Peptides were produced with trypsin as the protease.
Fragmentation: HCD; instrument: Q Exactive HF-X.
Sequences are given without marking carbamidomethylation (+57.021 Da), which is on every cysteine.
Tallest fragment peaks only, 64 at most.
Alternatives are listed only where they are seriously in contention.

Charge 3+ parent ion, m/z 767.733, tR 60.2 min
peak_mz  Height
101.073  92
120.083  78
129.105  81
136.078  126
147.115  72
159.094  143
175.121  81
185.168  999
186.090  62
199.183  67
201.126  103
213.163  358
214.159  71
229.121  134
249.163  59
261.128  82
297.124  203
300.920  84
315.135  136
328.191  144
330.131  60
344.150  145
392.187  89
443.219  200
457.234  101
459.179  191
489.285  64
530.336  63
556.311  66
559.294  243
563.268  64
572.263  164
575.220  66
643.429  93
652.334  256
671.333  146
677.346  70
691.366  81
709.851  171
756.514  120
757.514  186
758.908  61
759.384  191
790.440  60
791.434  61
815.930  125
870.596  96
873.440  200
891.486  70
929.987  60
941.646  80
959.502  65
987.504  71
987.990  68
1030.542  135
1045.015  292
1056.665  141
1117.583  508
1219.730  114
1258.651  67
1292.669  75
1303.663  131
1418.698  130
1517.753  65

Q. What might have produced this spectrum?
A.
1. LVDDLDLVDWPESIKEMQR (99%)

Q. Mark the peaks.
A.
y1: 175.12
y4: 563.27
y5: 691.37
y7: 891.49
y9: 1117.58
y9 2+: 559.29
y10: 1303.66
y10 2+: 652.33
y11: 1418.70
y11 2+: 709.85
y12: 1517.75
y12 2+: 759.38
y13 2+: 815.93
y14 2+: 873.44
y15 2+: 929.99
y16 2+: 987.50
y17 2+: 1045.02
b2: 213.16
b3: 328.19
b4: 443.22
b5: 556.31
b6: 671.33
a2: 185.17
internal-SI: 201.13
internal-DL: 229.12
internal-DDL: 344.15
internal-DLDL: 457.23
internal-DDLD: 459.18
imm(Q): 101.07
imm(W): 159.09

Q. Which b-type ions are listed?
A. b2, b3, b4, b5 and b6.

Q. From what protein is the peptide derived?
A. Leucine--tRNA ligase (leuS, A0A2X0SDT2, Brochothrix thermosphacta), residues 201 to 219.

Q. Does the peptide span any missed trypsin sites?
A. It contains 1, located after K15.

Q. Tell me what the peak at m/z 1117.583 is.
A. The m/z 1117.583 peak is y9, meaning the last 9 residues (PESIKEMQR), charge 1+.